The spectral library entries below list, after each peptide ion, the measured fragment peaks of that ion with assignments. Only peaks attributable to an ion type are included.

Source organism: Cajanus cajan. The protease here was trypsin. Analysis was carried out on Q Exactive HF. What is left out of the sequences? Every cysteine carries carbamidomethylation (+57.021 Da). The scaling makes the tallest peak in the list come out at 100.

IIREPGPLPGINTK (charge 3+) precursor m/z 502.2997
- 147.113|4 <y1>
- 155.081|11 <internal PG>
- 199.180|6 <a2>
- 248.160|6 <y2>
- 268.165|5 <internal GPL>
- 315.184|16 <y6++>
- 333.700|3 <b6++>
- 345.176|4 <y3-NH3>
- 362.203|12 <y3>
- 382.228|5 <b7++>
- 383.275|5 <b3>
- 475.287|3 <y4>
- 483.256|4 <internal PGINT>
- 484.323|4 <a4>
- 512.321|8 <b4>
- 532.309|15 <y5>
- 611.350|8 <y6-H2O>
- 612.339|4 <y6-NH3>
- 629.362|62 <y6>
- 638.396|11 <a6>
- 666.393|100 <b6>
- 735.453|4 <a7>
- 763.444|7 <b7>
- 848.535|19 <a8>
- 876.530|9 <b8>
Assignment confidence: firm